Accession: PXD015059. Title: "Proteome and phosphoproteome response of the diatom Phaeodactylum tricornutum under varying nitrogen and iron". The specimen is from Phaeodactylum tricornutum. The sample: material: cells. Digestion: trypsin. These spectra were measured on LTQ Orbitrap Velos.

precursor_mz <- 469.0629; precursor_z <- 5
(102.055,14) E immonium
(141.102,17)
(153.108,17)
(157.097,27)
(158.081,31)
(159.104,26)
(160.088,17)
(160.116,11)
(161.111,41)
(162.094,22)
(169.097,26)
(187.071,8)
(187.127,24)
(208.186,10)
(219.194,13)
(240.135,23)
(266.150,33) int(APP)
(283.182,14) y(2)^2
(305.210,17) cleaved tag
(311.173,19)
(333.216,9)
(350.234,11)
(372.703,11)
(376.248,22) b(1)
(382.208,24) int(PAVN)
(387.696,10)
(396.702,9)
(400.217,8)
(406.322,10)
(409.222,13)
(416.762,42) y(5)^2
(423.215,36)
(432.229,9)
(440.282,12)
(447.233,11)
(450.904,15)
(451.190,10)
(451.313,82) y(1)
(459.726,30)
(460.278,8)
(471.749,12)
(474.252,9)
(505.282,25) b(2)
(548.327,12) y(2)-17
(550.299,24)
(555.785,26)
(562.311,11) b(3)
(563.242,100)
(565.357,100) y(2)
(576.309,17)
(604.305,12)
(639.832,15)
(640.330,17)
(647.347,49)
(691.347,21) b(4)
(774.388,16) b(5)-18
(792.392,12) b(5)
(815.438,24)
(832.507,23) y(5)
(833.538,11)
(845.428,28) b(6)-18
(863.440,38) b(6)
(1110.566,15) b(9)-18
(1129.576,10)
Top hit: (+304.21)-AEGETAPPAPAAAAPAVNK(+304.21)
Confidence: 90%
Modifications: an iTRAQ 8-plex tag on the N-terminus and an iTRAQ 8-plex tag on K19
Elemental formula: C89[13C]14H169N27[15N]2O32
Monoisotopic mass: 2340.2899 Da
Intensity explained: 39%
Bond coverage: 9 of 18
Protein match: Uncharacterized protein (PTTT1_LOCUS1265, A0A8J9X013)
Location: 38-56
Species: Phaeodactylum tricornutum
Peptide ends: one end was not made by the enzyme
Order not fixed by the main ion series: P7-A14, P15-V17